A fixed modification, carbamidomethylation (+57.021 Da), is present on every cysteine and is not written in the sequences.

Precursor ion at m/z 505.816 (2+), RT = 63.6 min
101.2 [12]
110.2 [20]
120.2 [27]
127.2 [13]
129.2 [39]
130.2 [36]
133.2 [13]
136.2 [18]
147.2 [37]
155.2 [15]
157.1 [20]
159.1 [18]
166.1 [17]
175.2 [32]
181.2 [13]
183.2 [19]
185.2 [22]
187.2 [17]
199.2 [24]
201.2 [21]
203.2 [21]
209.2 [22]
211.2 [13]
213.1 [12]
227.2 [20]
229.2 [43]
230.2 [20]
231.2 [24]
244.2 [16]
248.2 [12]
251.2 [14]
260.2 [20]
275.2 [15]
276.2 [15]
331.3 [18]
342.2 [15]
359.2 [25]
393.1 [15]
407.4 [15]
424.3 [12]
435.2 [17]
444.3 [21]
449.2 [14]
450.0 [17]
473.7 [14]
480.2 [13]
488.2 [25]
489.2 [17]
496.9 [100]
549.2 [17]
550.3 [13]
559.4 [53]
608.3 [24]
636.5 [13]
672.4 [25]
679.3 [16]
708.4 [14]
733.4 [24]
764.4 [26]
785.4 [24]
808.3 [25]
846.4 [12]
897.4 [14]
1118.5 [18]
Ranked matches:
  QPLLDIALK	very strong, 99%
Modified residues: none | Formula: C47H83N11O13 | Calculated mass: 1009.6172 Da | Explained intensity: 33% | Bond coverage: 7 of 8 | Neutral mass: 1009.617 Da
Peaks accounted for:
496.9  parent-H2O(2+)
559.4  y5
129.2  y1-H2O
147.2  y1
672.4  y6
785.4  y7
733.4  b7-H2O
209.2  b2-NH3
444.3  y4
260.2  y2
331.3  y3
549.2  b5-H2O
435.2  b4-NH3
846.4  b8-H2O
101.2  a1

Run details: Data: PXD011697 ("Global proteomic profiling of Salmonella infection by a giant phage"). Derived from Salmonella phage SPN3US. Experimental condition: material: cells; medium: M9CA medium with glucose. Cleaved with trypsin. The spectra were recorded on Orbitrap Fusion Lumos. MS2 resolution: low (0.5 m/z tolerance).